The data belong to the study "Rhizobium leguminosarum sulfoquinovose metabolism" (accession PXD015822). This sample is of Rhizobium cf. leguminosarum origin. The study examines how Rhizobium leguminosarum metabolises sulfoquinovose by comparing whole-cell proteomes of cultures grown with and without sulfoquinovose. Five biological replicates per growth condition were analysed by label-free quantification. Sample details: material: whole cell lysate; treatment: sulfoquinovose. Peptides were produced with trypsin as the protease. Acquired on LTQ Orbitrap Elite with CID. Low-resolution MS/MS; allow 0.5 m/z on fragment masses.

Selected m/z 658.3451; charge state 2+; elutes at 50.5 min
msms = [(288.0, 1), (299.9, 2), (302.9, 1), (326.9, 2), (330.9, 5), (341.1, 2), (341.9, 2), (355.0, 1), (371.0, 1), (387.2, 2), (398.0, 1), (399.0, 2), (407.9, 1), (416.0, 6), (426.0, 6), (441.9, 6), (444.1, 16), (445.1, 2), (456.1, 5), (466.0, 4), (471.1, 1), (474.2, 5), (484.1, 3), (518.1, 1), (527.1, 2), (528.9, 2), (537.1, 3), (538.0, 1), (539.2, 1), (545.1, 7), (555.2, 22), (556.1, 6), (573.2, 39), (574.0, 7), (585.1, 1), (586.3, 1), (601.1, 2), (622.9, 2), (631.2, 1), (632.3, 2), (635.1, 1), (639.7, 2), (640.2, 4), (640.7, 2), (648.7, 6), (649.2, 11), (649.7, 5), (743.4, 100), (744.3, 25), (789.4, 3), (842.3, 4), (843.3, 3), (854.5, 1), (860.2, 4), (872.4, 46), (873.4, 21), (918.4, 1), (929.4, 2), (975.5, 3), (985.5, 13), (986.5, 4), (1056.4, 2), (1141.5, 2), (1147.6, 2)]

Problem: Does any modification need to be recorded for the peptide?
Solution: No modifications to list.

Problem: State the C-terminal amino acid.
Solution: Arginine [R].

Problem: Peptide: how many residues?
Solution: 13 amino acid residues.

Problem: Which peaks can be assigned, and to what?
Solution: 330.9: b4; 387.2: y3; 416.0: a5; 426.0: b5-H2O; 444.1: b5; 445.1: b5 iso1; 456.1: y4-H2O; 474.2: y4; 555.2: b6-H2O; 556.1: b6-H2O iso1; 573.2: b6; 574.0: b6 iso1; 649.2: precursor-H2O(2+); 743.4: y7; 744.3: y7 iso1; 842.3: b9; 843.3: b9 iso1; 872.4: y8; 873.4: y8 iso1; 929.4: b10; 985.5: y9; 986.5: y9 iso1

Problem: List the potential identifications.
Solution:
1) GSDALEPTASVLR | firm

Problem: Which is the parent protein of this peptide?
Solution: Metalloprotease (A4U53_29875, A0A179BGA6, Rhizobium leguminosarum), residues 432 to 444.